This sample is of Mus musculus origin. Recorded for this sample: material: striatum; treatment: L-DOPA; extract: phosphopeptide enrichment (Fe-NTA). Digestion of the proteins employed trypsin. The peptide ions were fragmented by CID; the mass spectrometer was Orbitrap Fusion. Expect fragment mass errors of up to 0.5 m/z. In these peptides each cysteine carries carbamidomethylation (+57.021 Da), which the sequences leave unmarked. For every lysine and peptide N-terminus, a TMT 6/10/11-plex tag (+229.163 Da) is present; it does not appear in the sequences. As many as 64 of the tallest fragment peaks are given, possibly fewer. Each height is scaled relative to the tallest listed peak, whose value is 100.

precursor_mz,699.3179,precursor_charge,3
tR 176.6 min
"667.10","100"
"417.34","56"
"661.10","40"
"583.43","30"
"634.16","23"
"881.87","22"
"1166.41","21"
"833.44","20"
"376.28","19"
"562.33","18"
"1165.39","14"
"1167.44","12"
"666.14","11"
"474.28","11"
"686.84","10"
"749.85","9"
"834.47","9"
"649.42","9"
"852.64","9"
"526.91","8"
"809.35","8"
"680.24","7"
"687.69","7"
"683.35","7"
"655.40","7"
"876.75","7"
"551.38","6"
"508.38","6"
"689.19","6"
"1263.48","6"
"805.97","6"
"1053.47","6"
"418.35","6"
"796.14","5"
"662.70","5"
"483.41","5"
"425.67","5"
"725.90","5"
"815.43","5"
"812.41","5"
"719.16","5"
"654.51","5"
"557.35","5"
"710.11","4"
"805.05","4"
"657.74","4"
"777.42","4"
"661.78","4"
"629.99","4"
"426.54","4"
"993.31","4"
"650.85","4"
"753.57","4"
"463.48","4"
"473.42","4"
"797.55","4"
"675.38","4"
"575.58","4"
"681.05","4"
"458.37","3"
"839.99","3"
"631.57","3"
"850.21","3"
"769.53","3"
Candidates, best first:
#1 CPS(ph)PTMS(ph)LPSSWK (confidence 0.85)
#2 CPS(ph)PT(ph)MSLPSSWK (confidence 0.15)
Elemental formula: C80[13C]8H142N18[15N]2O30P2S2
Share of listed intensity explained: 46%
Backbone bonds with an ion: 6 of 12
Protein match: Synaptopodin (Synpo, Q8CC35)
Position in protein: 738-750
Taxon: Mus musculus
Measured neutral mass: 2094.932 Da
Residues the ladder does not order: C1-M6, P9-S10
Peak annotations, assuming the first:
376.28 → y1
417.34 → y5++
474.28 → y6++
508.38 → y7-H3PO4++
526.91 → b7-H3PO4++
557.35 → y7++
562.33 → y2
583.43 → b8-H3PO4++
649.42 → y3
667.10 → parent-H3PO4+++
675.38 → b10-H3PO4++
815.43 → y5-H2O
833.44 → y5
834.47 → y5 13C
1263.48 → b8